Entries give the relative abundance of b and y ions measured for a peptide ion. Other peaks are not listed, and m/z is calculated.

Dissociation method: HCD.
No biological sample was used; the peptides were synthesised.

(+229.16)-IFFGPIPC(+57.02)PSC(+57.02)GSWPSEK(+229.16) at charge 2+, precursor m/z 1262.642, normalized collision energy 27
343.25, int 24 = b_1
376.28, int 26 = y_1
490.32, int 25 = b_2
505.32, int 5 = y_2
592.35, int 3 = y_3
637.39, int 42 = b_3
689.40, int 67 = y_4
694.41, int 21 = b_4
810.87, int 18 = y_12++
875.48, int 9 = y_5
904.55, int 100 = b_6
915.94, int 6 = y_14++
944.45, int 11 = y_15++
962.51, int 4 = y_6
1017.98, int 9 = y_16++
1019.54, int 6 = y_7
1091.52, int 8 = y_17++
1161.63, int 11 = b_8
1179.57, int 5 = y_8
1363.65, int 14 = y_10
1620.73, int 35 = y_12
1887.89, int 4 = y_15

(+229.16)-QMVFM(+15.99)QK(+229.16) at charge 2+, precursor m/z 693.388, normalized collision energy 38
358.23, int 100 = b_1
376.28, int 50 = y_1
489.27, int 89 = b_2
504.33, int 33 = y_2
588.34, int 83 = b_3
735.41, int 50 = b_4
798.44, int 11 = y_4

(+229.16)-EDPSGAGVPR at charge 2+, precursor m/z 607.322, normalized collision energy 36
175.12, int 9 = y_1
272.17, int 14 = y_2
359.21, int 14 = b_1
474.24, int 100 = b_2
715.35, int 3 = b_5
740.40, int 63 = y_8
843.40, int 11 = b_7
942.47, int 6 = b_8

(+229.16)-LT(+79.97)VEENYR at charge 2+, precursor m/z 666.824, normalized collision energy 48
175.12, int 100 = y_1
338.18, int 31 = y_2
343.25, int 69 = b_1
452.23, int 45 = y_3
581.27, int 32 = y_4
710.31, int 13 = y_5
809.38, int 11 = y_6

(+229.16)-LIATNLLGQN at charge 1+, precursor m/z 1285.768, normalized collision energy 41
343.25, int 100 = b_1
456.34, int 59 = b_2
527.38, int 41 = b_3
628.42, int 25 = b_4
742.47, int 35 = b_5
855.55, int 6 = b_6

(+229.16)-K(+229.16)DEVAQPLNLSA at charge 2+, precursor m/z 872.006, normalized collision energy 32
177.09, int 2 = y_2
290.17, int 1 = y_3
404.21, int 2 = y_4
565.33, int 100 = b_6++
587.43, int 3 = b_1
613.86, int 22 = b_7++
614.35, int 21 = y_6
670.40, int 44 = b_8++
702.46, int 8 = b_2
727.42, int 88 = b_9++
742.41, int 1 = y_7
783.97, int 38 = b_10++
827.48, int 10 = b_11++
831.50, int 5 = b_3
930.57, int 9 = b_4
1001.60, int 15 = b_5
1129.66, int 47 = b_6
1339.80, int 4 = b_8
1453.84, int 2 = b_9

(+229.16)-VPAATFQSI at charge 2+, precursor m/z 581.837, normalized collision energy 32
132.10, int 13 = y_1
219.13, int 33 = y_2
329.24, int 43 = b_1
347.19, int 3 = y_3
497.33, int 15 = b_3
568.37, int 38 = b_4
669.41, int 100 = b_5
816.48, int 37 = b_6
944.54, int 18 = b_7

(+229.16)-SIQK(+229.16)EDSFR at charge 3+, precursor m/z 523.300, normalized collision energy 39
175.12, int 73 = y_1
317.20, int 18 = b_1
322.19, int 4 = y_2
409.22, int 82 = y_3
430.29, int 12 = b_2
458.31, int 11 = b_4++
505.78, int 5 = y_6++
522.83, int 22 = b_5++
524.25, int 10 = y_4
558.34, int 9 = b_3
569.81, int 6 = y_7++
580.34, int 100 = b_6++
623.86, int 34 = b_7++
626.35, int 11 = y_8++
653.29, int 4 = y_5
697.39, int 21 = b_8++